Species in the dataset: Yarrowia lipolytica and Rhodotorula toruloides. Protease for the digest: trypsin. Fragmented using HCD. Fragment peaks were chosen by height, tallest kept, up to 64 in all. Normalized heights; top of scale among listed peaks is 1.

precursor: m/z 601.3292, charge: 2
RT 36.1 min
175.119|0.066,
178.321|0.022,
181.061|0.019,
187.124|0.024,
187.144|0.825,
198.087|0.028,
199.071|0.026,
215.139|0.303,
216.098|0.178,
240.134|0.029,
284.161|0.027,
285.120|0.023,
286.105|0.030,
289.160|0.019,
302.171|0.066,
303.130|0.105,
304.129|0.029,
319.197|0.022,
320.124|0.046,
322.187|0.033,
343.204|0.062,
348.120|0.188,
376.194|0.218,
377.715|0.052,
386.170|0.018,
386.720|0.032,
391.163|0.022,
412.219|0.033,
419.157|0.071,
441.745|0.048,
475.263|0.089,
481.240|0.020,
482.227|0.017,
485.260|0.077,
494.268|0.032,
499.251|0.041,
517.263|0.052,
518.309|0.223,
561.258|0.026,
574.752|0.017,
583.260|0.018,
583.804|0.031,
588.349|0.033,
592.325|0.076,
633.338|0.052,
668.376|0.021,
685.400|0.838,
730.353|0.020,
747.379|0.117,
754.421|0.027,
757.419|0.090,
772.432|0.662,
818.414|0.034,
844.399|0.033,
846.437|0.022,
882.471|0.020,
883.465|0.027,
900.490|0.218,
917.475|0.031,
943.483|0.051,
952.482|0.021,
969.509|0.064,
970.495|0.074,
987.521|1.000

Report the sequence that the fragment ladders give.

Since the precursor at m/z 601.3292 has charge 2+, its neutral mass is 1200.644 Da.

Beginning at water plus a proton (19.018), read the y ions from the C-terminus:
y1 175.119: +156.101 = R
y2 289.160: +114.041 = N
y3 376.194: +87.034 = S
y4 475.263: +99.069 = V
y5 588.349: +113.086 = L/I
y6 685.400: +97.051 = P
y7 772.432: +87.032 = S
y8 900.490: +128.058 = Q
y9 987.521: +87.031 = S
MH+ minus the last y ion: 214.13 = maybe L/I + T; order not shown

b series from the N-terminal end, starting value H+ (1.007):
b2 215.139: +214.132 = maybe L/I + T; order not shown
b3 302.171: +87.032 = S
b5 517.263: +215.092 = maybe N + T, or Q + S; order not shown

That gives <gap 214.132>SQSPLVSNR; these steps do not settle the rest. Any L could be I.

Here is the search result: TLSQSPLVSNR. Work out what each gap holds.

214.132: TL, 214.132 by calculation
Peptide mass: 1200.646 Da (calculated).

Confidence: almost certain, 99%
Fragment assignments:
- 175.119: y1
- 289.160: y2
- 376.194: y3
- 475.263: y4
- 588.349: y5
- 685.400: y6
- 343.204: y6++
- 772.432: y7
- 386.720: y7++
- 900.490: y8
- 987.521: y9
- 494.268: y9++
- 215.139: b2
- 302.171: b3
- 517.263: b5
- 668.376: y6-NH3
- 754.421: y7-H2O
- 377.715: y7-H2O++
- 882.471: y8-H2O
- 883.465: y8-NH3
- 441.745: y8-H2O++
- 969.509: y9-H2O
- 970.495: y9-NH3
- 485.260: y9-H2O++
- 284.161: b3-H2O
- 412.219: b4-H2O
- 499.251: b5-H2O
- 187.144: a2
- 592.325: precursor-H2O++
- 198.087: SQ-H2O internal
- 216.098: SQ internal
- 285.120: SQS-H2O internal
- 303.130: SQS internal